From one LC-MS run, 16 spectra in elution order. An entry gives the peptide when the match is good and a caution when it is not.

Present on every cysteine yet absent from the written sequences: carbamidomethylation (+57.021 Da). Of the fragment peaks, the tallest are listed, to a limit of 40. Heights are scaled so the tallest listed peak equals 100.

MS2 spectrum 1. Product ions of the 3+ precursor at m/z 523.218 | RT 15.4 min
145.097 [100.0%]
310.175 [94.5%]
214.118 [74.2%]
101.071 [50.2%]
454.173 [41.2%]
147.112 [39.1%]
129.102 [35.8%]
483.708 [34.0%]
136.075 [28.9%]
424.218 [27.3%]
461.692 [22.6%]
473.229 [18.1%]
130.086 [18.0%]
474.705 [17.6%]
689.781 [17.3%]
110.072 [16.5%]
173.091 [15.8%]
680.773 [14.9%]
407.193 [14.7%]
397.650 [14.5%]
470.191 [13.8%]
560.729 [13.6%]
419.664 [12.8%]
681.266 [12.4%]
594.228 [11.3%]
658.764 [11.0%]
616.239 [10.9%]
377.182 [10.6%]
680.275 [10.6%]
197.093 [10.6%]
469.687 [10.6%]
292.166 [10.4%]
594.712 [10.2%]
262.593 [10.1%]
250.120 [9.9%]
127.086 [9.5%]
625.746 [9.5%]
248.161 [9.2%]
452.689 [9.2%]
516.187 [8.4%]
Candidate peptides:
1. TAQEGDHGSHVYTK with a calcium ion in place of two protons (+37.947 Da) (unlocalised) (0.40)
2. something unlisted (0.60)
What each peak is:
| m/z | ion |
|---|---|
| 145.097 | a2 |
| 101.071 | immonium Q |
| 147.112 | y1 |
| 129.102 | y1-H2O |
| 136.075 | immonium Y |
| 130.086 | y1-NH3 |
| 689.781 | y12-NH3(2+) |
| 110.072 | immonium H |
| 173.091 | b2 |
| 625.746 | y11-NH3(2+) |
| 248.161 | y2 |

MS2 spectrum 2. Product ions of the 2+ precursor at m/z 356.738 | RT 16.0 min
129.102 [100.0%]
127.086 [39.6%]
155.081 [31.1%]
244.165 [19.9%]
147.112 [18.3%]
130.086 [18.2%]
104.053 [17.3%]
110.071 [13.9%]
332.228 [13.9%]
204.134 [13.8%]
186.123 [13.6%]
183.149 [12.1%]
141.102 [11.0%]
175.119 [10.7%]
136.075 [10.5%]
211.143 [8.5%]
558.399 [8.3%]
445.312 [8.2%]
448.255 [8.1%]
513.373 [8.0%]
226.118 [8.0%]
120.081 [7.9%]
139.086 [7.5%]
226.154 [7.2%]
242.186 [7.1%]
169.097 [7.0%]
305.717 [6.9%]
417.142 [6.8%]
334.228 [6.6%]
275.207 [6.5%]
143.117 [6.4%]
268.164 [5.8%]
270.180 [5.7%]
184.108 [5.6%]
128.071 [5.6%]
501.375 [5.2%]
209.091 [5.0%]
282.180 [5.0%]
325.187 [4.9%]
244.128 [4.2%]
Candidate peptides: none found

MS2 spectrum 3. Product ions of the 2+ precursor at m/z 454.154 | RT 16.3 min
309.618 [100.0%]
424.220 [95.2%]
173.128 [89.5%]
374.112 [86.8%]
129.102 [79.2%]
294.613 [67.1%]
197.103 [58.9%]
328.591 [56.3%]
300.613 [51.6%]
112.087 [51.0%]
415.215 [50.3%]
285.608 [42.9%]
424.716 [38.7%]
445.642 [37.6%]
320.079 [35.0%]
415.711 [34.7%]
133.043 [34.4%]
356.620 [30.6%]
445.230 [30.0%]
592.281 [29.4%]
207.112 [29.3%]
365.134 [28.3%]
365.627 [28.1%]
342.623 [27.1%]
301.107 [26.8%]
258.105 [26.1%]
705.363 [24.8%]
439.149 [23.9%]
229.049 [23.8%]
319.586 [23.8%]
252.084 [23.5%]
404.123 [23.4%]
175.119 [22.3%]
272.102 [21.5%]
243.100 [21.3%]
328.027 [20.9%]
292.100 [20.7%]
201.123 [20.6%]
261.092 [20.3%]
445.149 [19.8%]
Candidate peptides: unknown

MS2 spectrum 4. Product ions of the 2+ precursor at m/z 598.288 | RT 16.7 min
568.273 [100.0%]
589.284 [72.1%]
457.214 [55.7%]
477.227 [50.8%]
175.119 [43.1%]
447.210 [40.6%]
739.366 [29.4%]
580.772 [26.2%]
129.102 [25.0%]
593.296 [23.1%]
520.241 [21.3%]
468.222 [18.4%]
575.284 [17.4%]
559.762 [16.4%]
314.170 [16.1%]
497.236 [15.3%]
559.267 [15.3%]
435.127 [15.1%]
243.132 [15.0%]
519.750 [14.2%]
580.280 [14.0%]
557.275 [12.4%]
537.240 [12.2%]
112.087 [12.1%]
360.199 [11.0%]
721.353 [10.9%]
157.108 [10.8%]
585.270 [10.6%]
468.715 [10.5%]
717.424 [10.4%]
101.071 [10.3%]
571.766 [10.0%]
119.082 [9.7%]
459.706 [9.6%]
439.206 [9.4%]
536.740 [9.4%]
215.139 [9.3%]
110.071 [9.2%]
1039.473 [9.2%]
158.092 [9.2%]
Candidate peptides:
1. LEALKENGGAR with a calcium ion in place of two protons (+37.947 Da) (unlocalised) (0.90)
Protein's organism: Homo sapiens
What each peak is:
| m/z | ion |
|---|---|
| 589.284 | precursor-H2O(2+) |
| 457.214 | y5-NH3 |
| 477.227 | y9(2+) |
| 175.119 | y1 |
| 447.210 | b8(2+) |
| 468.222 | y9-H2O(2+) |
| 314.170 | b3 |
| 243.132 | b2 |
| 112.087 | immonium R-NH3 |
| 360.199 | y4 |
| 157.108 | y1-H2O |
| 468.715 | y9-NH3(2+) |
| 215.139 | a2 |
| 158.092 | y1-NH3 |

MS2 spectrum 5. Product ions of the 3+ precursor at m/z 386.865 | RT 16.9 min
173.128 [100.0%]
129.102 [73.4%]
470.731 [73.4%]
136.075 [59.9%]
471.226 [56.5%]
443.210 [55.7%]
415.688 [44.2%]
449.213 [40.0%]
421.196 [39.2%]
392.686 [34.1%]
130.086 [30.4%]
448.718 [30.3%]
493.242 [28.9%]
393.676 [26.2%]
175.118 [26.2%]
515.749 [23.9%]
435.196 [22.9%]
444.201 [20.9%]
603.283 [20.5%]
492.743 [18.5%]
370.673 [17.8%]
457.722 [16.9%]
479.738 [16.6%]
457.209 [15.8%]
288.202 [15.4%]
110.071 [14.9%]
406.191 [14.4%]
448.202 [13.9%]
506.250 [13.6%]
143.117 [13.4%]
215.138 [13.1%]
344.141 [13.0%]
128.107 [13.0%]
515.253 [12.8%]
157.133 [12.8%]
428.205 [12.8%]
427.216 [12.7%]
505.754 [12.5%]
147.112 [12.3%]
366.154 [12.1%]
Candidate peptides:
1. KYNLQEVVK with a calcium ion in place of two protons (+37.947 Da); the site is not settled (0.90)
Protein's organism: Homo sapiens
What each peak is:
| m/z | ion |
|---|---|
| 173.128 | y3(2+) |
| 129.102 | y1-H2O |
| 136.075 | immonium Y |
| 130.086 | y1-NH3 |
| 515.749 | y8(2+) |
| 457.209 | b7(2+) |
| 448.202 | b7-H2O(2+) |
| 147.112 | y1 |

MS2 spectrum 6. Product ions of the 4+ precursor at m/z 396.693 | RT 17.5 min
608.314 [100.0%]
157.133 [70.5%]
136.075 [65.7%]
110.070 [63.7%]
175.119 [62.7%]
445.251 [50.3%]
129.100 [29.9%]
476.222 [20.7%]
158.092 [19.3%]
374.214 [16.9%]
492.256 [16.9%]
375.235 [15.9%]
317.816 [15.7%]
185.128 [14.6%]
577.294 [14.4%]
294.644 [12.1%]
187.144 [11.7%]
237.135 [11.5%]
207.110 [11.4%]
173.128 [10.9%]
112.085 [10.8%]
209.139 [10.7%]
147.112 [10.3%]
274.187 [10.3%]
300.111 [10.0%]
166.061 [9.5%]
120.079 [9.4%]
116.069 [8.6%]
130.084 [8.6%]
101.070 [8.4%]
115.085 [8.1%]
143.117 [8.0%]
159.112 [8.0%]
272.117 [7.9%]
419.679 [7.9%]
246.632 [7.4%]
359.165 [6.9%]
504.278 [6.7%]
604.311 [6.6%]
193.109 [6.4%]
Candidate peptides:
1. LVHVEEPHTETVR and a calcium ion in place of two protons (+37.947 Da), position not fixed by the fragments (0.40)
2. something unlisted (0.60)
What each peak is:
| m/z | ion |
|---|---|
| 110.070 | immonium H |
| 175.119 | y1 |
| 476.222 | y8-NH3(2+) |
| 158.092 | y1-NH3 |
| 375.235 | y3 |
| 112.085 | immonium R-NH3 |
| 274.187 | y2 |
| 504.278 | y4 |

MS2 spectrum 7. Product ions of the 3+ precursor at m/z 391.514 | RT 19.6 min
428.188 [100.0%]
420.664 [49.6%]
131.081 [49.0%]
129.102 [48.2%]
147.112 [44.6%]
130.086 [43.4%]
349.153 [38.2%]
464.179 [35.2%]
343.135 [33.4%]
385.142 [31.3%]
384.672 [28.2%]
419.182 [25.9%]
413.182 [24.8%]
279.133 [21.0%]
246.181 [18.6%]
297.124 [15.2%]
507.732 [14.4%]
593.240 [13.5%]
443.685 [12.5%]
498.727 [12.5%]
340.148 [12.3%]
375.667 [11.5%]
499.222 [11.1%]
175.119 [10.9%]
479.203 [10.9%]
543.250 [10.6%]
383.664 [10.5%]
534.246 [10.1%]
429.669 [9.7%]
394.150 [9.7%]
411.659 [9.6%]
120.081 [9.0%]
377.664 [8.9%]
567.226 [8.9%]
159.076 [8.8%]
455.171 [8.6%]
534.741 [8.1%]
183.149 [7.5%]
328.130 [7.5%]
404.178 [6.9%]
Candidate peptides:
1. SASNMAIVDVK + a calcium ion in place of two protons (+37.947 Da) (site open) (0.40)
2. something unlisted (0.60)
What each peak is:
| m/z | ion |
|---|---|
| 131.081 | a2 |
| 129.102 | y1-H2O |
| 147.112 | y1 |
| 130.086 | y1-NH3 |
| 246.181 | y2 |
| 507.732 | y9(2+) |
| 498.727 | y9-H2O(2+) |
| 499.222 | y9-NH3(2+) |
| 543.250 | y10(2+) |
| 534.246 | y10-H2O(2+) |
| 159.076 | b2 |
| 534.741 | y10-NH3(2+) |

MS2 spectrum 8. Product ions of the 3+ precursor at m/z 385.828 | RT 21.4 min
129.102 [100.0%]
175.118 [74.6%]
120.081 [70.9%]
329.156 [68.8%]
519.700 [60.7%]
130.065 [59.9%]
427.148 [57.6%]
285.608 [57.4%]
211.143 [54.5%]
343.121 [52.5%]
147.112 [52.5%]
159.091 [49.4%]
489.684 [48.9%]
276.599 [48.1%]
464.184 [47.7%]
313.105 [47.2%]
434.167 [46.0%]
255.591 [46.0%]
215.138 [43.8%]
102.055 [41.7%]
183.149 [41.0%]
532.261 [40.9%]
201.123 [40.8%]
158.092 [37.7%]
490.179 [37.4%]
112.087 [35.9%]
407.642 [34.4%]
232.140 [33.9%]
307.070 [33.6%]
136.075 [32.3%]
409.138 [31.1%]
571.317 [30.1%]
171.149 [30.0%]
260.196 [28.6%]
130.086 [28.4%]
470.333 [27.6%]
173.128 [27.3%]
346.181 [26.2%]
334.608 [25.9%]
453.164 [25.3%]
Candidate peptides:
1. VELEDWNGR plus a calcium ion in place of two protons (+37.947 Da), site not determined (0.90)
Protein's organism: Homo sapiens
What each peak is:
| m/z | ion |
|---|---|
| 175.118 | y1 |
| 329.156 | y3-NH3 |
| 519.700 | y8-H2O(2+) |
| 343.121 | y5(2+) |
| 159.091 | immonium W |
| 464.184 | y7(2+) |
| 102.055 | immonium E |
| 532.261 | y4 |
| 201.123 | a2 |
| 158.092 | y1-NH3 |
| 112.087 | immonium R-NH3 |
| 407.642 | y6(2+) |
| 232.140 | y2 |
| 346.181 | y3 |
| 334.608 | y5-NH3(2+) |

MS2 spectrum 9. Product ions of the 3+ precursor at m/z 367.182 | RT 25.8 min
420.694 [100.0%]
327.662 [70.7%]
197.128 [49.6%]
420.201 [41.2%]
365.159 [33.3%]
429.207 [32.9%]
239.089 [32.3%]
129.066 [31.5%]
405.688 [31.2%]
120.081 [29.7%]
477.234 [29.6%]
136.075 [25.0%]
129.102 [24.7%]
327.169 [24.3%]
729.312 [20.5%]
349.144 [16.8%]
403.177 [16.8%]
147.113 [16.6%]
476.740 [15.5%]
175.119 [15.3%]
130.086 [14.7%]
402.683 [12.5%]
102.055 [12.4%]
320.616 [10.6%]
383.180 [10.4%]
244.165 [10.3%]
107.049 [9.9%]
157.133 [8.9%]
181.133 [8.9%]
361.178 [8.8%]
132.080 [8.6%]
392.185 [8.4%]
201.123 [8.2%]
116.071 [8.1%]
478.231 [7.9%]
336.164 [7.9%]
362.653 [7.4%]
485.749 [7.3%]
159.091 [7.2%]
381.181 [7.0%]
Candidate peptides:
1. EIGELYLPK and a calcium ion in place of two protons (+37.947 Da), position not fixed by the fragments (0.90)
Protein's organism: Homo sapiens
What each peak is:
| m/z | ion |
|---|---|
| 420.694 | y7-NH3(2+) |
| 420.201 | y7-H2O(2+) |
| 429.207 | y7(2+) |
| 477.234 | y8-NH3(2+) |
| 136.075 | immonium Y |
| 129.102 | y1-H2O |
| 147.113 | y1 |
| 476.740 | y8-H2O(2+) |
| 130.086 | y1-NH3 |
| 102.055 | a1 |
| 244.165 | y2 |
| 361.178 | precursor-H2O(3+) |
| 392.185 | y6-NH3(2+) |
| 485.749 | y8(2+) |

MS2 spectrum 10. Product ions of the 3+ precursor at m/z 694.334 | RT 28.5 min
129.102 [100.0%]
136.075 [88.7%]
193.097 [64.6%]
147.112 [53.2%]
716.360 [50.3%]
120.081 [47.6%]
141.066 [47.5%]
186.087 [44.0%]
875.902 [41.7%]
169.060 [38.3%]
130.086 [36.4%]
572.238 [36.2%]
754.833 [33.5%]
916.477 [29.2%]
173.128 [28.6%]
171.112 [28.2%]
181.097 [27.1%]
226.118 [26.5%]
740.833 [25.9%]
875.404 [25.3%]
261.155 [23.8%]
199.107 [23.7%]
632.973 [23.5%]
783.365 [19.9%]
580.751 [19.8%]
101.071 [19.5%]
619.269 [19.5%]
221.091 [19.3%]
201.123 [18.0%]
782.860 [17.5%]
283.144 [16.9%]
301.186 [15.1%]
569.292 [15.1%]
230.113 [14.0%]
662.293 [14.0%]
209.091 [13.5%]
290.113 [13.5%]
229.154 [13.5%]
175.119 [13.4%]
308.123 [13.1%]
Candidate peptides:
1. ANPTVTLFPPSSEELQANK plus a potassium ion in place of a proton (+37.956 Da), site not determined (0.40)
2. something unlisted (0.60)
What each peak is:
| m/z | ion |
|---|---|
| 129.102 | y1-H2O |
| 147.112 | y1 |
| 120.081 | immonium F |
| 186.087 | b2 |
| 169.060 | b2-NH3 |
| 130.086 | y1-NH3 |
| 740.833 | y13-NH3(2+) |
| 261.155 | y2 |
| 101.071 | immonium Q |
| 619.269 | y11(2+) |

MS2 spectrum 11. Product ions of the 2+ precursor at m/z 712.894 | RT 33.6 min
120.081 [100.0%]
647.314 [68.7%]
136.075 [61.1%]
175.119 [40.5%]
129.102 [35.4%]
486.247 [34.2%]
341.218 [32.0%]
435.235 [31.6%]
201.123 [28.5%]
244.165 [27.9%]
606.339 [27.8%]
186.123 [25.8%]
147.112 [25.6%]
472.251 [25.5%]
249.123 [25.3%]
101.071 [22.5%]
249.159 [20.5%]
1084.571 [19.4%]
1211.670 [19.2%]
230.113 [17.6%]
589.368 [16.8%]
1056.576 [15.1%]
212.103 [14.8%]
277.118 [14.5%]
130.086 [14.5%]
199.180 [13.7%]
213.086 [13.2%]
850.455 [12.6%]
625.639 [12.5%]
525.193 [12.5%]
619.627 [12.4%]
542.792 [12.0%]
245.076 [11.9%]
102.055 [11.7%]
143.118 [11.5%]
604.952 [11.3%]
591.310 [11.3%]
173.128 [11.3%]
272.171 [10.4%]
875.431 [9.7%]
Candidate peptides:
1. NVPLPVIAELPPK plus a calcium ion in place of two protons (+37.947 Da), site not determined (0.40)
2. something unlisted (0.60)
What each peak is:
| m/z | ion |
|---|---|
| 129.102 | y1-H2O |
| 341.218 | y3 |
| 244.165 | y2 |
| 606.339 | y11(2+) |
| 186.123 | a2 |
| 147.112 | y1 |
| 1084.571 | b10 |
| 1211.670 | y11 |
| 1056.576 | a10 |
| 130.086 | y1-NH3 |

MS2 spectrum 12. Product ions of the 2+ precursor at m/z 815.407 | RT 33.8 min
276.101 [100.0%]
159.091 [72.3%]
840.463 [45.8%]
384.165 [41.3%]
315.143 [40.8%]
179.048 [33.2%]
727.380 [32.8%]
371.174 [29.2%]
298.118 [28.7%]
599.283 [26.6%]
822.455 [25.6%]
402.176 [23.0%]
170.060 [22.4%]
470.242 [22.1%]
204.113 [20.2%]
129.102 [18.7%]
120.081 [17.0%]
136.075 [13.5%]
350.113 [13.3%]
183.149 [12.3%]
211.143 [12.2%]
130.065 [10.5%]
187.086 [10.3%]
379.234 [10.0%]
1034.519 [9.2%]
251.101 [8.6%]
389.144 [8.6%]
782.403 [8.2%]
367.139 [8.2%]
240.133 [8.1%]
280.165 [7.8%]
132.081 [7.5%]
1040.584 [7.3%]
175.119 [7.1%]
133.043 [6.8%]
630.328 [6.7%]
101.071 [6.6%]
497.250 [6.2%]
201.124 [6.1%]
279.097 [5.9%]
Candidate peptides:
1. WQSIPLCVEKIPC (0.75)
2. something unlisted (0.25)
What each peak is:
| m/z | ion |
|---|---|
| 276.101 | y2 |
| 159.091 | immonium W |
| 384.165 | b3-H2O |
| 315.143 | b2 |
| 179.048 | y1 |
| 727.380 | y6-H2O |
| 371.174 | y3-H2O |
| 298.118 | b2-NH3 |
| 599.283 | int(PLCVE) |
| 402.176 | b3 |
| 470.242 | int(PLCV) |
| 183.149 | int(IP-CO) |
| 211.143 | int(IP) |
| 133.043 | immonium C(cam) |
| 101.071 | immonium Q |
| 497.250 | b4-H2O |
| 201.124 | int(SI) |

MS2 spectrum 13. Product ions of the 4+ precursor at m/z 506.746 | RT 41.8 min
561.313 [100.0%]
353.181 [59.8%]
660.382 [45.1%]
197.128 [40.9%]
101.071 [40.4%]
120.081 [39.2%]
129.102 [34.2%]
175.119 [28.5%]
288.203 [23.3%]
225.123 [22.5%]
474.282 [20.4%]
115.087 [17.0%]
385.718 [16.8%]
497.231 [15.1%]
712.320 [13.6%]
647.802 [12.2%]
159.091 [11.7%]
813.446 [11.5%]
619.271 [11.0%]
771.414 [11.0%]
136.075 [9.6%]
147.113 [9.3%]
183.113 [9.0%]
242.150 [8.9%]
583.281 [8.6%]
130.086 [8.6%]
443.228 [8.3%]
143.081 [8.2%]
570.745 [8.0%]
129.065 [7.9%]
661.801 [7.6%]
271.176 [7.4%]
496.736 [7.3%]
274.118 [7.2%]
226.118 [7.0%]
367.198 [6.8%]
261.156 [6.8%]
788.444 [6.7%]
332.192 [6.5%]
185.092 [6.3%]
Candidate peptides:
1. AAPSVTLFPPSSEELQANK with a calcium ion in place of two protons (+37.947 Da); the site is not settled (0.40)
2. something unlisted (0.60)
What each peak is:
| m/z | ion |
|---|---|
| 101.071 | immonium Q |
| 120.081 | immonium F |
| 129.102 | y1-H2O |
| 115.087 | a2 |
| 619.271 | y11(2+) |
| 147.113 | y1 |
| 130.086 | y1-NH3 |
| 443.228 | y4-NH3 |
| 143.081 | b2 |
| 570.745 | y10(2+) |
| 261.156 | y2 |
| 332.192 | y3 |

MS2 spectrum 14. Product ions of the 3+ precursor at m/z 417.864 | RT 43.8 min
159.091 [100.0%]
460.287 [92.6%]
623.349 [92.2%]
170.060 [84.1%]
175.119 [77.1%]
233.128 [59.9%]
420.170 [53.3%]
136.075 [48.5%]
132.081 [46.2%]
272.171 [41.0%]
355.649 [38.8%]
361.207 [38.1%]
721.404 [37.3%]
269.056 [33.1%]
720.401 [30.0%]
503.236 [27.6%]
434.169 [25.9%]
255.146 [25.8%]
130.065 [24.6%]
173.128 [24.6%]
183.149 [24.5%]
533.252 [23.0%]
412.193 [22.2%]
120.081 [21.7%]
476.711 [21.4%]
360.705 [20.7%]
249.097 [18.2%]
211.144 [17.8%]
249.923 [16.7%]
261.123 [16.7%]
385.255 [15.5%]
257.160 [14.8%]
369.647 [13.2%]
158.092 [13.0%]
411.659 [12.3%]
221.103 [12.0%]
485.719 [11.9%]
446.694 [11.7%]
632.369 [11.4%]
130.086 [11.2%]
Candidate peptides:
1. WLQGSQELPR and a calcium ion in place of two protons (+37.947 Da), position not fixed by the fragments (0.90)
What each peak is:
| m/z | ion |
|---|---|
| 159.091 | immonium W |
| 175.119 | y1 |
| 272.171 | y2 |
| 255.146 | y2-NH3 |
| 533.252 | y9(2+) |
| 476.711 | y8(2+) |
| 385.255 | y3 |
| 158.092 | y1-NH3 |

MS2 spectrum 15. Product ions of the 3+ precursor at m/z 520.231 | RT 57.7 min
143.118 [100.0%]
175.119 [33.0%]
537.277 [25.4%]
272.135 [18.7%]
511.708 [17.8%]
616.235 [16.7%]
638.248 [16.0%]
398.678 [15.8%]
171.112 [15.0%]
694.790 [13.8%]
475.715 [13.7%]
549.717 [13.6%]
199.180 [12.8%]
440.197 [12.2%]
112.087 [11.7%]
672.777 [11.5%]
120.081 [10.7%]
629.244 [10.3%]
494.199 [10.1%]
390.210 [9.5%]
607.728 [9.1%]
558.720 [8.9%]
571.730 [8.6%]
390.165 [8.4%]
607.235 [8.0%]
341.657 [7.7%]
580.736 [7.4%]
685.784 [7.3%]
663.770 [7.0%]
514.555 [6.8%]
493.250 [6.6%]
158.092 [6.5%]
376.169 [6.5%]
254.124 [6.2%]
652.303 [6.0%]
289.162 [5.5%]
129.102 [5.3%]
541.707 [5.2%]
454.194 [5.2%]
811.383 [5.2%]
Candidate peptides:
1. GLIDEVNQDFTNR, carrying a calcium ion in place of two protons (+37.947 Da) at an undetermined site (0.90)
Protein's organism: Homo sapiens
What each peak is:
| m/z | ion |
|---|---|
| 143.118 | a2 |
| 175.119 | y1 |
| 537.277 | y4 |
| 272.135 | y2-NH3 |
| 638.248 | y10(2+) |
| 171.112 | b2 |
| 694.790 | y11(2+) |
| 112.087 | immonium R-NH3 |
| 120.081 | immonium F |
| 629.244 | y10-H2O(2+) |
| 390.210 | y3 |
| 571.730 | y9-H2O(2+) |
| 580.736 | y9(2+) |
| 685.784 | y11-H2O(2+) |
| 514.555 | precursor-NH3(3+) |
| 158.092 | y1-NH3 |
| 652.303 | y5 |
| 289.162 | y2 |

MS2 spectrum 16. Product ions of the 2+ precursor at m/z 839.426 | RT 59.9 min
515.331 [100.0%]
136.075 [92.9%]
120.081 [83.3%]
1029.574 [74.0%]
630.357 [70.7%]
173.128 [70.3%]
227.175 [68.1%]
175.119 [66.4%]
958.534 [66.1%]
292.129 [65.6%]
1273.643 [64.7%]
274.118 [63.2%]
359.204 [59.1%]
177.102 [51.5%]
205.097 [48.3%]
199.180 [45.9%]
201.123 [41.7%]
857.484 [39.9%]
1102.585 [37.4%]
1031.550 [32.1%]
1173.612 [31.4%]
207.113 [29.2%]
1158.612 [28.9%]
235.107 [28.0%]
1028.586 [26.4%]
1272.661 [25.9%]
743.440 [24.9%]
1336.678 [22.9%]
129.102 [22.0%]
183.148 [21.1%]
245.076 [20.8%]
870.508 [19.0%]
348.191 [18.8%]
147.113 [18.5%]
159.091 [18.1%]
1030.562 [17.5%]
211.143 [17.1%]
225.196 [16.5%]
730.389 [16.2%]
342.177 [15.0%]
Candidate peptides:
1. GFSLDEATNLN[Deamidated]GGLLR (0.99)
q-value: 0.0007 | Protein's organism: Homo sapiens
What each peak is:
| m/z | ion |
|---|---|
| 515.331 | y5 |
| 120.081 | immonium F |
| 1029.574 | y10 |
| 630.357 | y6 |
| 173.128 | int(SL-CO) |
| 227.175 | int(LL) |
| 175.119 | y1 |
| 958.534 | y9 |
| 292.129 | b3 |
| 1273.643 | y12 |
| 274.118 | b3-H2O |
| 177.102 | a2 |
| 205.097 | b2 |
| 199.180 | int(LL-CO) |
| 201.123 | int(SL) |
| 857.484 | y8 |
| 207.113 | int(FS-CO) |
| 1158.612 | y11 |
| 235.107 | int(FS) |
| 743.440 | y7 |
| 245.076 | int(DE) |
| 348.191 | int(FSL) |

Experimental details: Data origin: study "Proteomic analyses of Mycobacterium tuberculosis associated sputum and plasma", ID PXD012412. The study covers Mycobacterium tuberculosis and Homo sapiens. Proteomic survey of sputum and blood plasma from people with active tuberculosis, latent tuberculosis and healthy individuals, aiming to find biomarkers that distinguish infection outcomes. The sample: material: blood plasma; extract: FASP tryptic digest. Protease: trypsin. Acquisition details: instrument Q Exactive, fragmentation HCD.